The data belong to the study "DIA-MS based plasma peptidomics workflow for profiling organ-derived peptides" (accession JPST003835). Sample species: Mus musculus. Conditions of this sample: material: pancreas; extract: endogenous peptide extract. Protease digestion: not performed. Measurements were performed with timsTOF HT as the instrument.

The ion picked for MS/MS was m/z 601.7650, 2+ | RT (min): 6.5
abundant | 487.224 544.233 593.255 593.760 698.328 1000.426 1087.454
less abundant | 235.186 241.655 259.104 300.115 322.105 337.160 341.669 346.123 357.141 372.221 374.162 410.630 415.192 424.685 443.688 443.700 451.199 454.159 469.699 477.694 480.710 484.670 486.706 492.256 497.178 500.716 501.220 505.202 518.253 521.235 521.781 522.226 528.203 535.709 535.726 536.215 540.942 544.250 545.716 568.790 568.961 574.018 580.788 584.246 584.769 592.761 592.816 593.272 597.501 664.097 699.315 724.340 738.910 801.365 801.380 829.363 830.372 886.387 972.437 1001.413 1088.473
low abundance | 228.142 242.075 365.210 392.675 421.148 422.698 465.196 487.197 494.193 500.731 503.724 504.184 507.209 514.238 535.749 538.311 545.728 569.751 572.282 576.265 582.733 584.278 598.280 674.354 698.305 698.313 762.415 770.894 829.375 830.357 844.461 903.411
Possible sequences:
1. ARSGDPNMGNSP: 0.99
Modifications: none | Precursor mass error: +0.7 ppm | From protein: Bile salt-activated lipase (Cel, Q64285) | Residues: 492-503 | Neutral mass: 1201.515 Da
Fragment assignments: b2 228.14, int. GNS 259.10, y3-NH3 300.12, y4-NH3 357.14, y4 374.16, b8^2+ 415.19, b9^2+ 443.70, y5-H2O 487.20, b5 487.22, b10^2+ 500.72, b10^2+ M+1 501.22, y5 505.20, b11-NH3^2+ 535.73, b11^2+ 544.23, b6 584.28, precursor-H2O^2+ 592.76, precursor-NH3^2+ 593.26, precursor-NH3^2+ M+1 593.76, y7-H2O 698.31, b7 698.33, a8 801.37, b8 829.36, b9 886.39, a10 972.44, b10 1000.43, b11 1087.45